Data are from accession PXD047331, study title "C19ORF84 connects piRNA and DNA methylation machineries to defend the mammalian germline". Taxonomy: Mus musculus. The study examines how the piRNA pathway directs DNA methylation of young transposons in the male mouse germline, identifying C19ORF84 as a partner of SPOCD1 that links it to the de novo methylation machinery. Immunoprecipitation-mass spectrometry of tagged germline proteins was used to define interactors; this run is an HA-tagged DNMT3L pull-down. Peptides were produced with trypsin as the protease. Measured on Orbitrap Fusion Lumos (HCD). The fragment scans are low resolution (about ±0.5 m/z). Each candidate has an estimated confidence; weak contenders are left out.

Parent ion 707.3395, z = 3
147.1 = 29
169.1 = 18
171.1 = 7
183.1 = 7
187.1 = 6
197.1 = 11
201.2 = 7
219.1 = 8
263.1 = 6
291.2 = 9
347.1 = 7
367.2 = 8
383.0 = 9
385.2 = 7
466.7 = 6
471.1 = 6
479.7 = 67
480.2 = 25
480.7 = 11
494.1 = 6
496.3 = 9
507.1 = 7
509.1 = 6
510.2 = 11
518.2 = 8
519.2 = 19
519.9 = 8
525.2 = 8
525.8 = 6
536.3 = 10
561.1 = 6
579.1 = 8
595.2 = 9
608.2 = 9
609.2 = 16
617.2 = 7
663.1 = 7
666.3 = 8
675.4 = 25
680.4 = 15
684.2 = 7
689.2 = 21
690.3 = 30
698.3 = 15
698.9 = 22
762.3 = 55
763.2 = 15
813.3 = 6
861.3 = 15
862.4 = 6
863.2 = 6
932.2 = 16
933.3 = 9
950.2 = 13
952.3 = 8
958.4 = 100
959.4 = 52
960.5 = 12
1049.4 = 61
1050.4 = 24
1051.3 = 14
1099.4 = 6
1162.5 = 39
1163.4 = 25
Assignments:
m/z 147.1: y_1 +K
m/z 519.2: y_4 +PFQ
m/z 762.3: y_7 +GGE
m/z 861.3: y_8 +V
m/z 958.4: y_9 +P
m/z 479.7: y_9++
m/z 536.3: y_10++ +I
m/z 187.1: b_3++ +KDE
m/z 617.2: b_5 +PM(+15.99)
m/z 863.2: b_7 +DM
m/z 950.2: b_8 +S
m/z 1049.4: b_9 +V
m/z 525.2: b_9++
m/z 1162.5: b_10 +I
m/z 932.2: b_8-H2O
m/z 763.2: y_7 13C
m/z 862.4: y_8 13C
m/z 933.3: b_8-H2O 13C
m/z 959.4: y_9 13C
m/z 1050.4: b_9 13C
m/z 1163.4: b_10 13C
Sequence: KDEPM(+15.99)DMSVIPVGGEPFQK
Reliability: leaning
Could also be: KDEPMDM(+15.99)SVIPVGGEPFQK [doubtful]
Same sequence; the site is what is uncertain.
Precursor neutral mass: 2118.997 Da